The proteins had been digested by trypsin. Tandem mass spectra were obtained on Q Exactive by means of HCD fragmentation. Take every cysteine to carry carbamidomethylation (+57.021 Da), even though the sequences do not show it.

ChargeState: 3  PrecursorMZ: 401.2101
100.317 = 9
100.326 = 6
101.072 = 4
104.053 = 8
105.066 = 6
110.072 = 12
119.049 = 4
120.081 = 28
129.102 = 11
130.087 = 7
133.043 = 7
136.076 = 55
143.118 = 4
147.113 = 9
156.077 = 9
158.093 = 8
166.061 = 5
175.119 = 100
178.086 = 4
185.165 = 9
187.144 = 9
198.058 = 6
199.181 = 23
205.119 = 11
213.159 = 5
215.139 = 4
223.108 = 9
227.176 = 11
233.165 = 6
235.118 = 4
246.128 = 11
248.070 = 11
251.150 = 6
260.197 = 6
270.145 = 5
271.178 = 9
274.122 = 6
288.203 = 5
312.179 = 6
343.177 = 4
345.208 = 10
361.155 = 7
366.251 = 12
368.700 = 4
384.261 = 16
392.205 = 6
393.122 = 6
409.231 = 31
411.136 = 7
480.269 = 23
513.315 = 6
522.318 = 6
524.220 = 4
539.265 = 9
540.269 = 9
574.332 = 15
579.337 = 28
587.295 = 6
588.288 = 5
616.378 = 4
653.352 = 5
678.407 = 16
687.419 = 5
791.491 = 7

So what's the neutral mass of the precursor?
Neutral mass = 3 × (m/z − 1.00728) = 1200.608 Da.

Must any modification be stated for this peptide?
No reportable modification.

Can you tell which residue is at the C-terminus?
It is arginine (R).

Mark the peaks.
{"y1": 175.119, "y2": 312.179, "y3": 409.231, "y3++": 205.119, "y4": 480.269, "y5": 579.337, "y6": 678.407, "y7": 791.491, "b3": 411.136, "b4": 524.220, "y1-NH3": 158.093, "y3-NH3": 392.205, "b3-H2O": 393.122, "a2": 223.108, "internal LV-CO": 185.165, "internal LV": 213.159, "internal PH": 235.118, "internal CL-CO": 246.128, "internal SC": 248.070, "internal CL": 274.122, "internal SCL": 361.155, "imm. H": 110.072, "imm. C(cam)": 133.043, "imm. Y": 136.076}

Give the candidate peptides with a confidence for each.
YSCLVVAPHR (almost certain)

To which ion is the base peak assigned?
The signal at m/z 175.119 corresponds to y1, namely the last residue (R), charge 1+.

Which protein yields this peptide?
DNA-directed RNA polymerase subunit (TWISTNB, A0A8V0XI01, Gallus gallus), residues 110 to 119.